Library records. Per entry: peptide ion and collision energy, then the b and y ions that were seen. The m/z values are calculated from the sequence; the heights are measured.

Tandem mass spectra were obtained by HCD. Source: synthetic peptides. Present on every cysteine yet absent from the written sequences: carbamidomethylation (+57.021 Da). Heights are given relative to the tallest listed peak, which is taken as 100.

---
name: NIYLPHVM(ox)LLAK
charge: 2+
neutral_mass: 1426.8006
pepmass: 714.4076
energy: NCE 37
msms:
  147.11: 16  # y_1
  218.15: 12  # y_2
  228.13: 100  # b_2
  331.23: 6  # y_3
  391.20: 58  # b_3
  414.24: 10  # y_7^2+
  444.32: 3  # y_4
  462.77: 12  # y_8^2+
  504.28: 2  # b_4
  591.35: 11  # y_5
  690.42: 10  # y_6
  827.48: 8  # y_7
  837.46: 2  # b_7
  924.53: 28  # y_8
  984.50: 2  # b_8
  1037.62: 4  # y_9
  1200.68: 4  # y_10
  1210.67: 2  # b_10

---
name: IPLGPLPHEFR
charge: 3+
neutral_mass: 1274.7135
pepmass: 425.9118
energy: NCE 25
msms:
  175.12: 1  # y_1
  211.14: 28  # b_2
  294.65: 2  # y_4^2+
  322.19: 9  # y_2
  324.23: 1  # b_3
  343.17: 25  # y_5^2+
  381.25: 4  # b_4
  399.72: 1  # y_6^2+
  448.24: 21  # y_7^2+
  451.23: 9  # y_3
  476.75: 100  # y_8^2+
  478.30: 9  # b_5
  533.30: 63  # y_9^2+
  581.82: 66  # y_10^2+
  588.29: 9  # y_4
  591.39: 1  # b_6
  685.34: 50  # y_5
  798.43: 4  # y_6
  895.48: 6  # y_7
  952.50: 19  # y_8
  1065.58: 2  # y_9

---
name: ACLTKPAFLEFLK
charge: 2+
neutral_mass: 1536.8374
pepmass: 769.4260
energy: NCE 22
msms:
  147.11: 15  # y_1
  232.08: 32  # b_2
  260.20: 9  # y_2
  345.16: 24  # b_3
  407.27: 14  # y_3
  446.21: 44  # b_4
  501.78: 2  # b_9^2+
  536.31: 6  # y_4
  546.83: 2  # y_9^2+
  566.30: 13  # b_10^2+
  574.30: 14  # b_5
  597.35: 5  # y_10^2+
  639.83: 12  # b_11^2+
  649.39: 5  # y_5
  653.89: 27  # y_11^2+
  671.35: 2  # b_6
  696.37: 3  # b_12^2+
  733.91: 10  # y_12^2+
  742.39: 6  # b_7
  796.46: 3  # y_6
  889.46: 5  # b_8
  964.55: 100  # y_8
  1002.54: 5  # b_9
  1092.65: 12  # y_9
  1131.59: 12  # b_10
  1193.69: 23  # y_10
  1278.66: 11  # b_11
  1306.78: 10  # y_11
  1391.74: 10  # b_12